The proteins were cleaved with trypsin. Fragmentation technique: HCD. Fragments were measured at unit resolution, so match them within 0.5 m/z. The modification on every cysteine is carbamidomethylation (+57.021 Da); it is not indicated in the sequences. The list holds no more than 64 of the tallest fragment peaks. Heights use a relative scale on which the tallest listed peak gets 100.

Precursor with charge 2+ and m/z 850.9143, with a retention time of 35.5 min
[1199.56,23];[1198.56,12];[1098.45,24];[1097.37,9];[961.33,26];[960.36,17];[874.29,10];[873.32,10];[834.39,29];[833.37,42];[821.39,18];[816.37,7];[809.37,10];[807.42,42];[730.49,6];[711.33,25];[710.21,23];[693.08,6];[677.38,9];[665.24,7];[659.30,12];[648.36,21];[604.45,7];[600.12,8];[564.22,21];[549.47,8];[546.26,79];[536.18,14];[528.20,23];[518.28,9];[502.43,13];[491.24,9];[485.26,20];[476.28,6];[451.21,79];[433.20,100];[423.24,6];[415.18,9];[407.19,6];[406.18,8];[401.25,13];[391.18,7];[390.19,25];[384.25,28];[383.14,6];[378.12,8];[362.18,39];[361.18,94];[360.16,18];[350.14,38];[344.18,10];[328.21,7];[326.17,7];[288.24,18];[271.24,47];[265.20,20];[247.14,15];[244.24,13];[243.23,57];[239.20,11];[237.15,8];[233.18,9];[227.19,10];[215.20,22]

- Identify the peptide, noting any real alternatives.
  {"LEFITHSYPHDWR": 0.99}

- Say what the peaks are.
  215.20,a(2)
243.23,b(2)
344.18,y(2)-NH3
361.18,y(2)
390.19,b(3)
391.18,b(3) isotope
476.28,y(3)
485.26,b(4)-H2O
549.47,y(8)²⁺
600.12,y(9)²⁺
604.45,b(5)
710.21,y(5)
873.32,y(6)
960.36,y(7)
1097.37,y(8)
1198.56,y(9)

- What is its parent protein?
  Isoleucine--tRNA ligase (ileS, Q45477), residues 386 to 398.

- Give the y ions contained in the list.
  y2, y3, y5, y6, y7, y8 and y9.

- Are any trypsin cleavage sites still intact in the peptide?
  Missed sites: 0.

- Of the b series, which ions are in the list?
  b2, b3 and b5.